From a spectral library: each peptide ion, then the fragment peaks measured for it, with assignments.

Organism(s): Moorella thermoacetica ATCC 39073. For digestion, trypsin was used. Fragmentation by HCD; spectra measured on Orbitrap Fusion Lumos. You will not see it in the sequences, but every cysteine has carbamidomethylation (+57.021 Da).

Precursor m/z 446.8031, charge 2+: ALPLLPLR
[
m=120.081 i=17
m=129.103 i=10
m=130.087 i=7
m=136.076 i=14
m=143.118 i=14
m=147.113 i=9
m=149.045 i=17
m=150.045 i=5
m=157.134 i=34 <a2>
m=158.092 i=9 <y1-NH3>
m=166.086 i=5
m=167.056 i=15
m=171.149 i=5
m=173.128 i=5
m=175.119 i=41 <y1>
m=178.247 i=12
m=183.149 i=35
m=185.129 i=13 <b2>
m=186.087 i=4
m=199.144 i=4
m=199.181 i=5
m=201.123 i=5
m=211.144 i=32
m=223.064 i=10
m=225.042 i=8
m=227.105 i=4
m=228.134 i=5
m=233.165 i=6
m=245.125 i=31
m=271.176 i=6 <y2-NH3>
m=298.140 i=8
m=314.171 i=10
m=315.174 i=13
m=324.229 i=8 <internal LPL>
m=341.019 i=5
m=342.017 i=13
m=343.998 i=4
m=354.742 i=49 <y6^2+>
m=359.029 i=49
m=360.029 i=100
m=361.027 i=63
m=364.665 i=8
m=365.158 i=6
m=368.231 i=6 <y3-NH3>
m=375.234 i=5
m=385.257 i=40 <y3>
m=388.683 i=5
m=398.158 i=4
m=411.235 i=7
m=413.166 i=10
m=427.167 i=4
m=428.262 i=13
m=429.248 i=13
m=469.707 i=9
m=483.708 i=7
m=498.340 i=66 <y4>
m=511.739 i=7
m=520.265 i=7
m=526.250 i=11
m=575.783 i=7
m=584.788 i=5
m=590.369 i=5
m=611.425 i=37 <y5>
m=708.477 i=67 <y6>
]
Estimated confidence: 0.98

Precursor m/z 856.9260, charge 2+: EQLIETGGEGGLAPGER
[
m=115.087 i=6
m=129.066 i=12
m=136.076 i=14
m=147.113 i=7
m=158.092 i=10 <y1-NH3>
m=159.077 i=6
m=175.119 i=85 <y1>
m=178.244 i=54
m=199.181 i=6
m=212.103 i=6
m=226.118 i=82 <internal APG>
m=240.098 i=30 <b2-H2O>
m=253.389 i=6
m=254.151 i=6
m=258.109 i=47 <b2>
m=260.107 i=9
m=272.161 i=25
m=283.143 i=7
m=305.161 i=32
m=311.138 i=15
m=322.186 i=9
m=324.303 i=5
m=325.188 i=15
m=353.181 i=37 <b3-H2O>
m=359.188 i=6
m=360.153 i=7
m=361.255 i=6
m=371.192 i=19 <b3>
m=373.188 i=86
m=389.254 i=25
m=441.206 i=7 <y4-NH3>
m=458.238 i=41 <y4>
m=468.227 i=11
m=485.254 i=10
m=508.256 i=33
m=529.277 i=13 <y5>
m=536.251 i=49
m=585.336 i=7
m=615.288 i=29 <y13^2+>
m=632.324 i=10
m=655.326 i=16
m=683.312 i=27
m=700.346 i=12
m=701.331 i=11
m=756.398 i=20 <y8>
m=797.396 i=22
m=806.421 i=8
m=807.409 i=9
m=815.407 i=10
m=822.389 i=10
m=823.375 i=18
m=839.422 i=31
m=840.403 i=100
m=942.463 i=16 <y10>
m=999.479 i=30 <y11>
m=1100.542 i=42 <y12>
m=1211.561 i=15 <y13-H2O>
m=1229.581 i=49 <y13>
m=1270.577 i=8
m=1271.558 i=16
m=1341.635 i=9
m=1342.637 i=45 <y14>
m=1343.660 i=31
m=1456.779 i=10
]
Estimated confidence: 0.99

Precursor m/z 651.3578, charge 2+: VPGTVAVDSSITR
[
m=110.072 i=23
m=120.081 i=9
m=129.103 i=16
m=130.086 i=8
m=136.076 i=23
m=143.118 i=6
m=147.113 i=13
m=155.082 i=13 <internal PG>
m=159.092 i=9
m=166.061 i=13
m=169.134 i=14 <a2>
m=173.129 i=8 <internal TV-CO>
m=175.119 i=34 <y1>
m=178.236 i=10
m=178.256 i=19
m=183.149 i=8
m=197.127 i=8 <b2>
m=201.124 i=7 <internal TV>
m=204.135 i=5
m=223.156 i=13
m=233.093 i=11
m=234.124 i=13
m=238.120 i=13 <internal PGT-H2O>
m=251.150 i=44
m=254.150 i=6 <b3>
m=256.129 i=25 <internal PGT>
m=257.139 i=6
m=277.134 i=6
m=301.189 i=5
m=309.192 i=6
m=327.203 i=10 <a4>
m=337.189 i=15 <b4-H2O>
m=355.071 i=7
m=355.199 i=16 <b4>
m=359.029 i=15
m=391.229 i=6
m=398.222 i=10
m=408.225 i=6
m=426.234 i=10 <internal PGTVA>
m=429.088 i=6
m=474.269 i=6 <y9^2+>
m=476.283 i=5 <y4>
m=507.291 i=6 <b6-H2O>
m=563.318 i=37 <y5>
m=592.819 i=22 <y12-H2O^2+>
m=594.824 i=19
m=595.286 i=33
m=601.821 i=56 <y12^2+>
m=634.314 i=6
m=642.315 i=15
m=678.342 i=43 <y6>
m=733.410 i=7
m=777.412 i=45 <y7>
m=791.395 i=10
m=848.447 i=95 <y8>
m=888.414 i=5
m=905.434 i=34
m=926.378 i=6
m=947.514 i=41 <y9>
m=1048.565 i=21 <y10>
m=1052.501 i=100
m=1091.567 i=8
m=1105.589 i=67 <y11>
m=1202.644 i=9 <y12>
]
Estimated confidence: 0.99

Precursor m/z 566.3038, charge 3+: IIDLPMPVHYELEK
[
m=120.081 i=23
m=129.103 i=15 <y1-H2O>
m=130.087 i=11 <y1-NH3>
m=136.076 i=28 <imm Y>
m=145.097 i=34
m=147.113 i=16 <y1>
m=153.102 i=14
m=169.134 i=10
m=173.092 i=16
m=175.119 i=42
m=178.242 i=22
m=183.149 i=12
m=199.181 i=78 <a2>
m=201.106 i=28
m=201.124 i=38
m=211.144 i=12
m=227.176 i=24 <b2>
m=229.096 i=16
m=229.123 i=18
m=230.115 i=9
m=240.099 i=16
m=258.109 i=12
m=258.146 i=9 <y2-H2O>
m=288.119 i=19
m=290.147 i=12
m=324.228 i=10
m=326.174 i=17 <internal DLP>
m=327.169 i=11
m=342.203 i=30 <b3>
m=354.178 i=11
m=389.239 i=12 <y3>
m=403.230 i=22
m=407.228 i=11
m=460.249 i=37
m=507.768 i=47 <y8^2+>
m=516.316 i=19
m=556.794 i=62
m=573.289 i=14 <y9^2+>
m=599.379 i=34
m=621.814 i=39 <y10^2+>
m=628.750 i=10
m=644.385 i=12
m=645.372 i=25
m=646.331 i=73
m=678.355 i=10 <y11^2+>
m=681.347 i=10 <y5>
m=718.352 i=11
m=739.380 i=11 <internal PVHYEL>
m=759.417 i=49
m=773.420 i=13
m=774.420 i=29
m=813.445 i=9
m=818.407 i=22 <y6>
m=868.430 i=14
m=872.494 i=28
m=873.493 i=38
m=903.528 i=10
m=904.539 i=14
m=917.477 i=9 <y7>
m=958.532 i=20
m=985.494 i=12
m=1014.527 i=100 <y8>
m=1145.568 i=12 <y9>
m=1242.619 i=23 <y10>
]
Estimated confidence: 0.99